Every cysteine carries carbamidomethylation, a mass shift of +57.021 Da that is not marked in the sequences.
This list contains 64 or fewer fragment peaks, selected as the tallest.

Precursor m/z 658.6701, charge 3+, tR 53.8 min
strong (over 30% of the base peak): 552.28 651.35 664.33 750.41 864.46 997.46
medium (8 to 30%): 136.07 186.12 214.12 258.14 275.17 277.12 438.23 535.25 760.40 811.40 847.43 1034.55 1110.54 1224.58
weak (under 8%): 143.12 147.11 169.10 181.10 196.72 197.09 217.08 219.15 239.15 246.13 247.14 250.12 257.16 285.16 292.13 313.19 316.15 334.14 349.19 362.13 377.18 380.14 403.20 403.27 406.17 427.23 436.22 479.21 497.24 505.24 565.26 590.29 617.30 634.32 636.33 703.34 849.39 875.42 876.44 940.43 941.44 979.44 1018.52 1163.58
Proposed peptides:
1. GKYSEVFEGINVVNYQK | almost certain, 99%
Precursor mass error: -0.5 ppm; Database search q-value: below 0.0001; Source protein: Casein kinase II subunit alpha (SMACR_02854, A0A8S8ZX55); Protein's organism: Sordaria macrospora; Precursor neutral mass: 1972.988 Da; Stretches of unproven order: G1-K2
Identified fragments: [(147.11, "y1"), (169.10, "b2-NH3"), (186.12, "b2"), (214.12, "NV internal"), (217.08, "SE internal"), (219.15, "VF-CO internal"), (247.14, "VF internal"), (257.16, "y2-H2O"), (258.14, "y2-NH3"), (275.17, "y2"), (277.12, "FE internal"), (285.16, "GIN internal"), (292.13, "YQ internal"), (313.19, "NVV internal"), (316.15, "SEV internal"), (334.14, "FEG internal"), (349.19, "b3"), (362.13, "YSE-H2O internal"), (377.18, "VNY internal"), (380.14, "YSE internal"), (406.17, "NYQ internal"), (427.23, "NVVN internal"), (436.22, "b4"), (438.23, "y3"), (479.21, "YSEV internal"), (505.24, "VNYQ internal"), (535.25, "y4-NH3"), (552.28, "y4"), (565.26, "b5"), (634.32, "y5-NH3"), (636.33, "a6"), (651.35, "y5"), (664.33, "b6"), (750.41, "y6"), (811.40, "b7"), (847.43, "y7-NH3"), (864.46, "y7"), (979.44, "b9-H2O"), (997.46, "b9"), (1034.55, "y9"), (1110.54, "b10"), (1224.58, "b11")]

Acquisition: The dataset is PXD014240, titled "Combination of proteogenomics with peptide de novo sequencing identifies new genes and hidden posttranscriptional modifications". Sample from Sordaria macrospora. Sample details: strain: R19027 (wild type); genotype: wild type; genome: PRJNA391581; material: mycelium; time: 7 days; medium: BMM liquid medium; method: trypsin digestion, pH 8. Enzyme used for proteolysis: trypsin.